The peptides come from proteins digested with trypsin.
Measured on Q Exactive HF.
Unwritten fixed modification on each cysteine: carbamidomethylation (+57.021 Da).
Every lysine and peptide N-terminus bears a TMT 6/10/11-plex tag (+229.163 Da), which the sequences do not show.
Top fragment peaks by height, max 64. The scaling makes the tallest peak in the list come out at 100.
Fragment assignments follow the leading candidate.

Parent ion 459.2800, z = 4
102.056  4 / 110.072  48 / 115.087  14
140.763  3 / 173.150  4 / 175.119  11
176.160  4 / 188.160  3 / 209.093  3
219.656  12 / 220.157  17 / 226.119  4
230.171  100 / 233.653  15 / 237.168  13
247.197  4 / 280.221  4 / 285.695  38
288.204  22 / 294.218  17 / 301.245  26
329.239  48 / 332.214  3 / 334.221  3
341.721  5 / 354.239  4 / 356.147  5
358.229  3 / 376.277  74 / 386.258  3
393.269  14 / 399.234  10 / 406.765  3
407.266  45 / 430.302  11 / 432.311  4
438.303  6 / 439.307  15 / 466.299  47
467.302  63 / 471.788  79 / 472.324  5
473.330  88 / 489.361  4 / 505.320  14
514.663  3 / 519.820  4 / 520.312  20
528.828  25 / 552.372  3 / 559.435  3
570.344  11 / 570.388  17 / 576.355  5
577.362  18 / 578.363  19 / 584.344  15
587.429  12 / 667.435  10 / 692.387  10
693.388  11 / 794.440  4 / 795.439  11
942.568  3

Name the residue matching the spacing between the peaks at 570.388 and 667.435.
The observed gap, 97.047, agrees with the residue mass of proline (P), 97.053.

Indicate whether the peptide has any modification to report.
Modifications to report: none.

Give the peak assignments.
mz,ion
102.056,Imm-E
230.171,whole tag
237.168,y2^2
285.695,y3^2
294.218,b1^2
334.221,y4^2
356.147,internal PEE
376.277,y1
407.266,b3^2
471.788,b4^2
473.330,y2
520.312,b5^2
552.372,y3-H2O
559.435,a1
570.388,y3
584.344,b6^2
587.429,b1
667.435,y4
942.568,b4

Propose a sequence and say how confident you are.
KPEEPQPPPK
Conf.: 0.90

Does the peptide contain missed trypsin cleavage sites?
There are none.

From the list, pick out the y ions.
y1, y2, y3 and y4.